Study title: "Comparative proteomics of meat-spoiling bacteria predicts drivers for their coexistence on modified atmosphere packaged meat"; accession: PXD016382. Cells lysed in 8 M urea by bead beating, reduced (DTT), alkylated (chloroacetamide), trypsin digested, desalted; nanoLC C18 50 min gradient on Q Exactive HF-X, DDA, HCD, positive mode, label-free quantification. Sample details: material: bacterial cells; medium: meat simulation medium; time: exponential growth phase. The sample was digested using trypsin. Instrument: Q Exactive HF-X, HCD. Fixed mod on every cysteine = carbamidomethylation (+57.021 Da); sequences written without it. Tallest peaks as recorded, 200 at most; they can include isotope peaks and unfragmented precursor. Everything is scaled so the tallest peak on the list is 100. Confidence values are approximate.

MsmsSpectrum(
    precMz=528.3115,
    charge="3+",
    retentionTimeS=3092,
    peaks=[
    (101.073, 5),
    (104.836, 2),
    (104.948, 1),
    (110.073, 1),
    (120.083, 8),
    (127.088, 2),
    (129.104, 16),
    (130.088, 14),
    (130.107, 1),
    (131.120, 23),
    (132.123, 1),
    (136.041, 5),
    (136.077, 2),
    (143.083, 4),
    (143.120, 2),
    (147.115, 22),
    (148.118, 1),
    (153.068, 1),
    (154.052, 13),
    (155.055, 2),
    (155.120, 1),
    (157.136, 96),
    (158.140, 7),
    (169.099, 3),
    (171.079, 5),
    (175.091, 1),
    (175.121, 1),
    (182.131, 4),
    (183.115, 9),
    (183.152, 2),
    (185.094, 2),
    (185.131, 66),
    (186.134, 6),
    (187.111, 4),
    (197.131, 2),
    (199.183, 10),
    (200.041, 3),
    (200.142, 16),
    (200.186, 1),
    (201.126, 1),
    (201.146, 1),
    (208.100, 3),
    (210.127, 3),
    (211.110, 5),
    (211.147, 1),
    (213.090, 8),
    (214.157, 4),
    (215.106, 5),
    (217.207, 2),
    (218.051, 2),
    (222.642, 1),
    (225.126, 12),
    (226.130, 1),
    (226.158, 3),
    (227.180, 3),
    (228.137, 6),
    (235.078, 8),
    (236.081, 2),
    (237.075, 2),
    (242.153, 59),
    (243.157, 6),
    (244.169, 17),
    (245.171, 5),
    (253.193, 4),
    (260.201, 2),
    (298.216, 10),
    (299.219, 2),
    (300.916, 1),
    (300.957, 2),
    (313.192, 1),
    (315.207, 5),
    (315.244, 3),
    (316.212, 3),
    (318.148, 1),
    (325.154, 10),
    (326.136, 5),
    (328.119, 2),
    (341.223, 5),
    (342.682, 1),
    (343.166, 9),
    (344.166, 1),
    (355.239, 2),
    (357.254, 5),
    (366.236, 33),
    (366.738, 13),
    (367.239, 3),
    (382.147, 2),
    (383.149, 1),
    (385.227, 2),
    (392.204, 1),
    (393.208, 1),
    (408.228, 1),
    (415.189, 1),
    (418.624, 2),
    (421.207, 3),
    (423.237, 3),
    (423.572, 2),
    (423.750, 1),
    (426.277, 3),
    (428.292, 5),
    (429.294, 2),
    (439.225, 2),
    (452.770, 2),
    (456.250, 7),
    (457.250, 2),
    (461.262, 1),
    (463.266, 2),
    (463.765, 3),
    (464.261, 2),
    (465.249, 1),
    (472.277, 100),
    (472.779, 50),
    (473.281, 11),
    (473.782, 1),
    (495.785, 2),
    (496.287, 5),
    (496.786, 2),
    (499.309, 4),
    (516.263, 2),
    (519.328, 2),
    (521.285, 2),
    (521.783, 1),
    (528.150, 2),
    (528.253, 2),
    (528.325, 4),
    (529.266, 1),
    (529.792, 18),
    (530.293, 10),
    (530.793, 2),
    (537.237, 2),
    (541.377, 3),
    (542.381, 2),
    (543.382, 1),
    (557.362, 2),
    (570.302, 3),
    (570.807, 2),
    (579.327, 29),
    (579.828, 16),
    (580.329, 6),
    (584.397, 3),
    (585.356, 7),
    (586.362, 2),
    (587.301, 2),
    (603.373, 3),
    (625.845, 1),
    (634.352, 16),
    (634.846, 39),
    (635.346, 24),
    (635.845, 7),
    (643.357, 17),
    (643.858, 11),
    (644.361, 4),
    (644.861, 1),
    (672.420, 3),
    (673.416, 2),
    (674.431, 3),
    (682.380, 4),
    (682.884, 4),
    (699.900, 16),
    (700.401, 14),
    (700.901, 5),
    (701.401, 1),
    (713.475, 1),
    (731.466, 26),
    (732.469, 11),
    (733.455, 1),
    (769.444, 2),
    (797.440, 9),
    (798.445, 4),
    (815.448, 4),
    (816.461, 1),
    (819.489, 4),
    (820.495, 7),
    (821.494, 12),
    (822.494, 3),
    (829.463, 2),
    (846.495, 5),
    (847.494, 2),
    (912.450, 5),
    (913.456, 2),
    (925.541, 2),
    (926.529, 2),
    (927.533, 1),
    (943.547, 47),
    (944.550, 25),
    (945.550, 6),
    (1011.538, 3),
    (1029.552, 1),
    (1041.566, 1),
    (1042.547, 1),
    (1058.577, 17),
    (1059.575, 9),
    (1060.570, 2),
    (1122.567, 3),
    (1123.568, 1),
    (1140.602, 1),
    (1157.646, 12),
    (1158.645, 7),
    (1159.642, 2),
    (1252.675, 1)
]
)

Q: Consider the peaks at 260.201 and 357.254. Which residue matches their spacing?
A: They sit 97.053 apart, and that matches proline (P) (residue mass 97.053).

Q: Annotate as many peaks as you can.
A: 101.073 immonium Q; 120.083 immonium F; 129.104 y1-H2O; 130.088 y1-NH3; 130.107 y1-H2O 13C; 147.115 y1; 148.118 y1 13C; 157.136 a2; 158.140 a2 13C; 169.099 int(AP); 183.152 int(PL-CO); 185.094 int(DP-CO); 185.131 b2; 186.134 b2 13C; 187.111 int(VD-CO); 199.183 int(LL-CO); 200.142 int(QV-CO); 200.186 int(LL-CO) 13C; 201.146 int(QV-CO) 13C; 211.147 int(PL); 213.090 int(DP); 214.157 int(LQ-CO); 215.106 int(VD); 227.180 int(LL); 228.137 int(QV); 242.153 int(LQ); 243.157 int(LQ) 13C; 260.201 y2; 298.216 b3; 299.219 b3 13C; 328.119 int(DPD); 341.223 int(LQV); 343.166 int(QVD); 344.166 int(QVD) 13C; 355.239 int(LLQ); 357.254 y3; 366.236 y6²⁺; 366.738 y6²⁺ 13C; 367.239 y6²⁺ 13C2; 423.750 y7²⁺; 426.277 b4; 428.292 y4; 429.294 y4 13C; 456.250 int(LQVD); 457.250 int(LQVD) 13C; 463.765 y8-NH3²⁺; 472.277 y8²⁺; 472.779 y8²⁺ 13C; 473.281 y8²⁺ 13C2; 473.782 y8²⁺ 13C3; 516.263 int(PDFR); 579.327 y10²⁺; 579.828 y10²⁺ 13C; 580.329 y10²⁺ 13C2; 584.397 y5; 587.301 int(PDFRA); 634.352 y11-H2O²⁺; 634.846 y11-NH3²⁺; 635.346 y11-NH3²⁺ 13C; 635.845 y11-NH3²⁺ 13C2; 643.357 y11²⁺; 643.858 y11²⁺ 13C; 644.361 y11²⁺ 13C2; 644.861 y11²⁺ 13C3; 699.900 y12²⁺; 700.401 y12²⁺ 13C; 700.901 y12²⁺ 13C2; 701.401 y12²⁺ 13C3; 731.466 y6; 732.469 y6 13C; 829.463 y7-NH3; 846.495 y7; 847.494 y7 13C; 925.541 y8-H2O; 926.529 y8-NH3; 927.533 y8-NH3 13C; 943.547 y8; 944.550 y8 13C; 945.550 y8 13C2; 1058.577 y9; 1059.575 y9 13C; 1060.570 y9 13C2; 1157.646 y10; 1158.645 y10 13C; 1159.642 y10 13C2

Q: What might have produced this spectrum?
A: {"ALLQVDPDFRAPLK": 0.98}
Likely interfering peptide: SM(ox)FMLLAPK, 2+, precursor 527.29. Ions: 235.078 b2; 244.169 y2; 315.207 y3; 382.147 b3; 541.377 y5; 672.420 y6; 819.489 y7